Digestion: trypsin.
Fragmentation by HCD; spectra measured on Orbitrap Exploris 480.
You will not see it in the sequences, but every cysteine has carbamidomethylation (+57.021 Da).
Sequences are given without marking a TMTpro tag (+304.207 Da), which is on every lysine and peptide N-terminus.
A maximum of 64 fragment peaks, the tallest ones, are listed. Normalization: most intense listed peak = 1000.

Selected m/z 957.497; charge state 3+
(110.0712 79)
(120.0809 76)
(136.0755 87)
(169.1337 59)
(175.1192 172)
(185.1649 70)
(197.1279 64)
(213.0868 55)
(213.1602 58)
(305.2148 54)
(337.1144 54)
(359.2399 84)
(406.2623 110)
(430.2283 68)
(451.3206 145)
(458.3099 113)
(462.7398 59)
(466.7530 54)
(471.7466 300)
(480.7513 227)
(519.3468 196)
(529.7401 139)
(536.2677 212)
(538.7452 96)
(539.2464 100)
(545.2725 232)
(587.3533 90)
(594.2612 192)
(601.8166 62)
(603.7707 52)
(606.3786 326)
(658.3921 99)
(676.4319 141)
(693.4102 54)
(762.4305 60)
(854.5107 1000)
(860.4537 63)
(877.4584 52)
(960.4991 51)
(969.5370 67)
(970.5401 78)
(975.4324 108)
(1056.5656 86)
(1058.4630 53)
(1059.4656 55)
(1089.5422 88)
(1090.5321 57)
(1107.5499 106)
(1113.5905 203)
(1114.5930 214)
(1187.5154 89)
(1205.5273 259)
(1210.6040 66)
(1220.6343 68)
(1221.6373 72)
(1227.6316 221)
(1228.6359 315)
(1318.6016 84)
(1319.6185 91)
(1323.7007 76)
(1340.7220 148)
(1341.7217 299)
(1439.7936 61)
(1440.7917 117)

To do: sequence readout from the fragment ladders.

Precursor at m/z 957.497 and 3+, hence neutral mass 2869.469 Da.

y series, read from the C-terminus, beginning at water plus a proton (19.018):
y1 175.1192: +156.1014 = R
y3 359.2399: +184.1207 = tentatively A + L/I, order unknown
y4 458.3099: +99.0700 = V
y5 587.3533: +129.0434 = E
y6 658.3921: +71.0388 = A
y8 854.5107: +196.1186 = tentatively P + V, order unknown
y9 969.5370: +115.0263 = D
y10 1056.5656: +87.0286 = S
y11 1113.5905: +57.0249 = G
y12 1227.6316: +114.0411 = N
y13 1340.7220: +113.0904 = L/I
y14 1439.7936: +99.0716 = V
Intact peptide (MH+) less the final y ion: 1430.68 = a gap of unknown composition

The b-ion series, read from the N-terminus, with a start of 1.007 (one proton):
b1 406.2623: +405.2550 = T with the terminal +304.21
b2 519.3468: +113.0845 = L/I
b3 606.3786: +87.0318 = S
b4 693.4102: +87.0316 = S
b ion 975.4324: +282.0222 = a gap of unknown composition
b ion 1205.5273: +230.0949 = tentatively E + T, or M + V, order unknown
b ion 1318.6016: +113.0743 = L/I

Joining the ladders at b 1318.6016 and y 1439.7936: 113.09 = L/I

Reading, N- to C-terminus: TLSS<282.0222><230.0949>LLVLNGSD<196.1186>AEV<184.1207>R (unresolved stretches are given as masses). I and L are not distinguished.

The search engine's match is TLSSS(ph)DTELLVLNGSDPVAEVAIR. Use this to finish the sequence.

S(ph)D weighs 282.025, for the gap of 282.0222.
TE weighs 230.090, for the gap of 230.0949.
PV weighs 196.121, for the gap of 196.1186.
AI weighs 184.121, for the gap of 184.1207.
Total: 2869.465 Da calculated, 2869.469 Da from the precursor.

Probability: 95%
Not ruled out: TLSS(ph)SDTELLVLNGSDPVAEVAIR - 5%
Peaks accounted for (top candidate): internal PV-CO at 169.1337; y1 at 175.1192; internal LV-CO at 185.1649; internal PV at 197.1279; internal DP at 213.0868; internal LV at 213.1602; tag ion at 305.2148; y3 at 359.2399; b1 at 406.2623; y4 at 458.3099; b2 at 519.3468; y5 at 587.3533; b3 at 606.3786; y6 at 658.3921; b4 at 693.4102; b5-H3PO4 at 762.4305; y8 at 854.5107; b6-H3PO4 at 877.4584; y9 at 969.5370; y9 iso1 at 970.5401; b6 at 975.4324; y10 at 1056.5656; b7-H2O at 1058.4630; b7-H2O iso1 at 1059.4656; y20++ at 1089.5422; b8-H3PO4 at 1107.5499; y11 at 1113.5905; y11 iso1 at 1114.5930; b8-H2O at 1187.5154; b8 at 1205.5273; y12-NH3 at 1210.6040; b9-H3PO4 at 1220.6343; b9-H3PO4 iso1 at 1221.6373; y12 at 1227.6316; y12 iso1 at 1228.6359; b9 at 1318.6016; y13-NH3 at 1323.7007; y13 at 1340.7220; y14 at 1439.7936